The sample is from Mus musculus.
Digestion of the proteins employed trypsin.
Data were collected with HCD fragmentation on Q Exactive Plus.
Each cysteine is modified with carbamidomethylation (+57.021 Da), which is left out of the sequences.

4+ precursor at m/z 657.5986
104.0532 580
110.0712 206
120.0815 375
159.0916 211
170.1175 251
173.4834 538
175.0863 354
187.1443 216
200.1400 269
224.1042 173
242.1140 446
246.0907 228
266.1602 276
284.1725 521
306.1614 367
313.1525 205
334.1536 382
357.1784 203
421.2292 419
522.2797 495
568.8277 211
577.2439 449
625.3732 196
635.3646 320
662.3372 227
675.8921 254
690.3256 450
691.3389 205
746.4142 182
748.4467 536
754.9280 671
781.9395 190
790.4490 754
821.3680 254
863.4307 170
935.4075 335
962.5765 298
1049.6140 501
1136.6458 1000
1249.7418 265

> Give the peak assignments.
y2+ +HK at 284.1725 | y3+ +H at 421.2292 | y4+ +T at 522.2797 | y5+ +L at 635.3646 | y6+ +L at 748.4467 | y7+ +K[hydroxyisobutyryl] at 962.5765 | y8+ +S at 1049.6140 | y9+ +S at 1136.6458 | y9++ at 568.8277 | y10+ +L at 1249.7418 | y10++ at 625.3732 | y11++ +T at 675.8921 | y13++ +GT at 754.9280 | y14++ +A at 790.4490 | b2+ +FW at 334.1536 | b4+ +QD at 577.2439 | b5+ +L at 690.3256 | b6+ +M at 821.3680 | b7+ +N at 935.4075 | y2-H2O+ at 266.1602 | y13-NH3++ at 746.4142 | y14-NH3++ at 781.9395 | a2+ at 306.1614 | int. MN at 246.0907 | int. QDL at 357.1784 | immonium M at 104.0532 | immonium H at 110.0712 | immonium F at 120.0815 | immonium W at 159.0916

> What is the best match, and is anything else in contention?
#1 FWQDLMNIAGTTLSSK[hydroxyisobutyryl]LLTHHK (90%)

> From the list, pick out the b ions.
b2, b4, b5, b6 and b7.